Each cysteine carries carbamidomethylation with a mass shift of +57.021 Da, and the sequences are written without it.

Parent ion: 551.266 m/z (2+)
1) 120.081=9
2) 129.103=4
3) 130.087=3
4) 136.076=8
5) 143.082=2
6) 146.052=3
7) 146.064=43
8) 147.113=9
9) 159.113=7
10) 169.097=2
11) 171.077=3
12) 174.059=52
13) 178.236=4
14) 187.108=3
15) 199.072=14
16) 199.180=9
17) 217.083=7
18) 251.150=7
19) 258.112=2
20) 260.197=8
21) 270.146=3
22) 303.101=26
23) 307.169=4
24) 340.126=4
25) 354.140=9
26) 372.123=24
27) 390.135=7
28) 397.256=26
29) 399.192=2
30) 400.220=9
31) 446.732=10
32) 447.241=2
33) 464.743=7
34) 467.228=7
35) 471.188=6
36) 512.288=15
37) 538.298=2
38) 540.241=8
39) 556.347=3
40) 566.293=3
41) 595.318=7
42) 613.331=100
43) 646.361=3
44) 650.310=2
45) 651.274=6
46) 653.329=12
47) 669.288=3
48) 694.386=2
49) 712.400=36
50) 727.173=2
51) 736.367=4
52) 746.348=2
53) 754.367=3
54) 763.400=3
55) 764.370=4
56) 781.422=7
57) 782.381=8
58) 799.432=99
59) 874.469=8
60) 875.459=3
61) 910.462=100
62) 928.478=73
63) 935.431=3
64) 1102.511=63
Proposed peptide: [Acetyl]-MESVTDHLK (prob. 99%)
Modified residues: acetylation on the N-terminus
Formula: C46H76N12O17S
Calculated monoisotopic mass: 1100.5172 Da
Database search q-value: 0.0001
Source protein: Uncharacterized protein LOC113498898 isoform X1 (LOC113498898, A0A7E5W2X2)
Protein positions: 1-9
Peak identities:
y1-H2O	129.103
y1-NH3	130.087
a1	146.064
y1	147.113
int(SV-CO)	159.113
int(SV-H2O)	169.097
b1	174.059
int(SV)	187.108
int(ES-H2O)	199.072
int(ES)	217.083
int(HL)	251.150
y2	260.197
b2	303.101
y5^2	307.169
int(TDH)	354.140
b3-H2O	372.123
b3	390.135
y3	397.256
y7^2	400.220
y8^2	464.743
int(TDHL)	467.228
b4-H2O	471.188
y4	512.288
y5-H2O	595.318
y5	613.331
y6-H2O	694.386
y6	712.400
y7-H2O	781.422
y7	799.432
y8-H2O	910.462
y8	928.478

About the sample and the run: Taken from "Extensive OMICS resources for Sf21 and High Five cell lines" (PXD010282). The study's record names Spodoptera frugiperda and Trichoplusia ni. Sample conditions: strain: High Five; material: cells; extract: tryptic peptides, high pH reversed-phase prefractionated; method: MaxQuant Andromeda peak list, HCD FTMS. The protein sample was treated with trypsin for digestion. Fragments with a clear isotope pattern were recalculated as singly charged ions.